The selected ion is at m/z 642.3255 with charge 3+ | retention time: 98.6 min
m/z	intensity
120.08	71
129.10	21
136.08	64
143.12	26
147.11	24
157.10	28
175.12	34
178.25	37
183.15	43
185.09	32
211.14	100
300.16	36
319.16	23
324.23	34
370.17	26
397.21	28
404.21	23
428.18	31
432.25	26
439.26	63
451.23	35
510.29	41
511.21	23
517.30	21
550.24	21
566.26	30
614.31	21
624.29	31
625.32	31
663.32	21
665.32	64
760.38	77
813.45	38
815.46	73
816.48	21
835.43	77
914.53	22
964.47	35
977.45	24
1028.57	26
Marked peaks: y1 +R at 175.12 | y3 +FE at 451.23 | y4 +D at 566.26 | y5 +V at 665.32 | y7 +GI at 835.43 | b4 at 550.24 | b5 +I at 663.32 | b8 +AEN at 977.45 | imm. F at 120.08
Peptide matches:
1. PHWEIAENLGIVDFER (prob. 99%)
Mods: none
Precursor error: +3.5 ppm
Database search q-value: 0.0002
Observed mass: 1923.955 Da
Order taken from the database: P1-E4, A6-N8, G10-I11, F14-E15

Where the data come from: Taxon: Moorella thermoacetica ATCC 39073. Sample details: strain: ATCC 39073. The proteins had been digested by trypsin. Recorded with HCD fragmentation (instrument: Orbitrap Fusion Lumos).